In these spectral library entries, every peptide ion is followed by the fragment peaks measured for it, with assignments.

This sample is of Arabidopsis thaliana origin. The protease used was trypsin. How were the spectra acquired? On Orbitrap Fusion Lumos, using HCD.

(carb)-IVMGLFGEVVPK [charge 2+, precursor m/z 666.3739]
120.081	13	imm(F)
129.102	51	a1+
147.113	13	y1+
155.118	3	?
157.097	90	b1+
178.343	8	?
178.363	3	?
185.165	8	?
189.069	5	internal-MG
197.128	3	internal-VP
201.124	3	?
203.121	5	internal-VM-CO
207.081	4	?
213.160	6	?
226.155	11	y2-H2O+
228.172	3	a2+
231.116	4	internal-VM
244.166	100	y2+
254.150	4	?
256.166	84	b2+
260.196	3	?
270.181	6	?
286.140	8	internal-GEV
288.138	16	internal-VMG
302.154	7	internal-MGL
334.140	6	internal-FGE
335.136	5	?
343.235	19	y3+
373.231	3	?
385.208	4	internal-GEVV
387.207	22	b3+
401.222	4	internal-VMGL
405.211	3	?
433.209	10	internal-FGEV
442.303	5	y4+
444.228	64	b4+
449.222	3	internal-MGLF
504.254	4	?
532.281	6	?
557.313	17	b5+
558.305	5	?
571.342	4	y5+
575.320	5	?
585.304	3	?
603.314	13	?
628.368	21	y6+
635.289	5	?
645.357	3	?
657.371	3	p-H2O++
674.391	3	?
684.373	3	?
702.382	10	?
704.382	4	b6+
706.363	4	?
734.357	13	?
761.400	3	b7+
775.436	29	y7+
805.432	4	?
833.422	8	?
888.518	7	y8+
945.543	40	y9+
960.538	7	?
1076.581	25	y10+
1175.649	11	y11+
Posterior probability: 0.90